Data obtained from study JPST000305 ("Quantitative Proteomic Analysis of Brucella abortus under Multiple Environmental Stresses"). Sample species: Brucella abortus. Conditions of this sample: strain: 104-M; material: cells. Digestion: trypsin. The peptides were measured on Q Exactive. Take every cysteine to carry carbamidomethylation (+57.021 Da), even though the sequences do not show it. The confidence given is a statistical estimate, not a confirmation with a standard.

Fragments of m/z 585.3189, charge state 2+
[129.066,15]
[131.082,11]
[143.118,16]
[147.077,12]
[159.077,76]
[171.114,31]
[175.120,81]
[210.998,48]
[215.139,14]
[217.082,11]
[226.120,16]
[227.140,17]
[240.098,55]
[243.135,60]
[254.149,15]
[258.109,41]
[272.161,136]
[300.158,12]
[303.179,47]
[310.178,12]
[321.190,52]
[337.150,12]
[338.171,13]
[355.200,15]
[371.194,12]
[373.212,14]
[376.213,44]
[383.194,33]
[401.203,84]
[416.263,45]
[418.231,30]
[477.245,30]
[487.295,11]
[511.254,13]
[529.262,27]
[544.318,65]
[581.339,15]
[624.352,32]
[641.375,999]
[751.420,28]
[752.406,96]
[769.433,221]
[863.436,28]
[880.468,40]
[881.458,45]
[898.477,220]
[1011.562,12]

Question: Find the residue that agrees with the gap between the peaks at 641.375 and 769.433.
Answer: Delta = 128.058; match: glutamine (Q) (residue mass 128.059).

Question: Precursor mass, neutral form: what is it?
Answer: Result 1168.623 Da; calc: (m/z − 1.00728) × 2.

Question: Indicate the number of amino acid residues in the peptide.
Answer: It contains 12 residues.

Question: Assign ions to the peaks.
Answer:
- 129.07: GA internal
- 131.08: a2
- 143.12: GL-CO internal
- 159.08: b2
- 171.11: GL internal
- 175.12: y1
- 215.14: LE-CO internal
- 226.12: QP internal
- 240.10: EQ-H2O internal
- 243.14: LE internal
- 254.15: b3-H2O
- 258.11: EQ internal
- 272.16: b3
- 300.16: GLE internal
- 303.18: y3
- 321.19: y7++
- 371.19: LEQ internal
- 373.21: a4
- 383.19: b4-H2O
- 401.20: b4
- 416.26: y4
- 487.30: y5
- 511.25: b5-H2O
- 529.26: b5
- 544.32: y6
- 624.35: y7-NH3
- 641.38: y7
- 752.41: y8-NH3
- 769.43: y8
- 880.47: y9-H2O
- 881.46: y9-NH3
- 898.48: y9
- 1011.56: y10

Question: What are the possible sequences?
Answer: TGLEQPGALGAR
Confidence: very high, 99%
Lower-ranked matches: -

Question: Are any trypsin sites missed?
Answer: None were missed.

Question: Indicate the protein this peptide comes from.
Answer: Aminotransferase, class III (BruAb1_0186, Q57FI7), residues 393 to 404.

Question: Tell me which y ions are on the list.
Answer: y1, y3, y4, y5, y6, y7, y8, y9 and y10.